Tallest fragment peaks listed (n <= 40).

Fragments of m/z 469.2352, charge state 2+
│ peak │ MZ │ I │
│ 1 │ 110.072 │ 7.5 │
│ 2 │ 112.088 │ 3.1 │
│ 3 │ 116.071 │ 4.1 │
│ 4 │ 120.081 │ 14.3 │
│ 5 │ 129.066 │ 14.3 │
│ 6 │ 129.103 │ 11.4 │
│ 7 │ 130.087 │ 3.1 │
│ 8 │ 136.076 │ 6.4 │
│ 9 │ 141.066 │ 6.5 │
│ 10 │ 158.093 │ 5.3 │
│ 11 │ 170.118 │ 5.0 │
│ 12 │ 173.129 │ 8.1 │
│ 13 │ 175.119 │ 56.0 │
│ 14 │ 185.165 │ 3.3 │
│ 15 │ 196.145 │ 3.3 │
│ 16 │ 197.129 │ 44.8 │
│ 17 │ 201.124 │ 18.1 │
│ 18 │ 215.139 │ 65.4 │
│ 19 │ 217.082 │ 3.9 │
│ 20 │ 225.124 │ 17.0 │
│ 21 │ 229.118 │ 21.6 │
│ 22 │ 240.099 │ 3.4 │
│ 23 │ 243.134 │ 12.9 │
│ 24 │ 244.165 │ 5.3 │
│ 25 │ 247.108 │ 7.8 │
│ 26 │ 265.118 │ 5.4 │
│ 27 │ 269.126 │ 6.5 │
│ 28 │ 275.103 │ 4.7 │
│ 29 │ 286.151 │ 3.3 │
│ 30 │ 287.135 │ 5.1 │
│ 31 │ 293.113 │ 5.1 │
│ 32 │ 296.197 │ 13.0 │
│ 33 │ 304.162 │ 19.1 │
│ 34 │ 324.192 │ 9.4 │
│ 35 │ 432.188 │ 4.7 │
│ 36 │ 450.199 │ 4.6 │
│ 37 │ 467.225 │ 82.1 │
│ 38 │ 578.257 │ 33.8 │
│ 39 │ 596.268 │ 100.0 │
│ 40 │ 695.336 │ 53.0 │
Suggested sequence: Q(deam)LVEYER
Estimated confidence: firm, 99%
Monoisotopic mass: 936.4553 Da | Mass error: +0.6 ppm | Intensity explained: 76% | Protein match: T-complex protein 11-like protein 2 (TCP11L2, Q8N4U5) | Protein positions: 240-246 | Observed mass: 936.456 Da | Residues whose order the peaks leave open: Q1-L2
Ion assignments: 112.088: imm(R-NH3); 136.076: imm(Y); 158.093: y(1)-NH3; 175.119: y(1); 201.124: int(VE-CO); 215.139: a(2); 225.124: b(2)-H2O; 229.118: int(VE); 243.134: b(2); 265.118: int(EY-CO); 275.103: int(EY-H2O); 286.151: y(2)-H2O; 287.135: y(2)-NH3; 293.113: int(EY); 304.162: y(2); 324.192: b(3)-H2O; 450.199: y(3)-NH3; 467.225: y(3); 578.257: y(4)-H2O; 596.268: y(4); 695.336: y(5)

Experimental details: Sample origin: Homo sapiens. Proteins were proteolysed with trypsin. Dissociation method: HCD.